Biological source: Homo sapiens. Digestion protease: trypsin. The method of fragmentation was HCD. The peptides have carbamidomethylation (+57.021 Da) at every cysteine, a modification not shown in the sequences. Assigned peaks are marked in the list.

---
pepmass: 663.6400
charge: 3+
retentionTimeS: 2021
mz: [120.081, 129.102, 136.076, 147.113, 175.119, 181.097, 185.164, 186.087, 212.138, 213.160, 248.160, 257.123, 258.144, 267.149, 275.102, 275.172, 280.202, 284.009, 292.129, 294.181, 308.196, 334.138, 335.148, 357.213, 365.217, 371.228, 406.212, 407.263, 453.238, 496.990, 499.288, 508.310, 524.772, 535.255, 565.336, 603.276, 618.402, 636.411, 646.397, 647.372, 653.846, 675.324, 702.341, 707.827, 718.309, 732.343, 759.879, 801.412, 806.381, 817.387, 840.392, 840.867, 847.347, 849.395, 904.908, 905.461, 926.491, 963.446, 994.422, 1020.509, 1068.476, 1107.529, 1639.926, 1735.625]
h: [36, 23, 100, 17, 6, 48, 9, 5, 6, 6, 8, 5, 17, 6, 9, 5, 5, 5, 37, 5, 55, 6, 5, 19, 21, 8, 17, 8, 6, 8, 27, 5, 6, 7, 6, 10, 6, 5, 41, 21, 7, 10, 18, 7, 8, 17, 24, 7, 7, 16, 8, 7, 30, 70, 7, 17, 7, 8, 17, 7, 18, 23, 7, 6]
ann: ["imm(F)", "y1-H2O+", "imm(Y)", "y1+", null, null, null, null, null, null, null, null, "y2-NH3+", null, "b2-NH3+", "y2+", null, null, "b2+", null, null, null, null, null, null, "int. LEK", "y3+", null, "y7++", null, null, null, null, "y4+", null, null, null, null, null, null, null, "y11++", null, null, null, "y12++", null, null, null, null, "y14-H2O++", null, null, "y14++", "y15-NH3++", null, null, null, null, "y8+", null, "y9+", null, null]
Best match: YQSFNNQSDLEKEMQK
Conf.: 0.99
Chemical formula: C84H129N23O31S; Calculated mass: 1987.8946 Da; Bond coverage: 10 of 15; Organism: Homo sapiens; Precursor neutral mass: 1987.898 Da; Residues whose order the peaks leave open: Y1-Q2, S3-F4, N6-Q7, L10-K12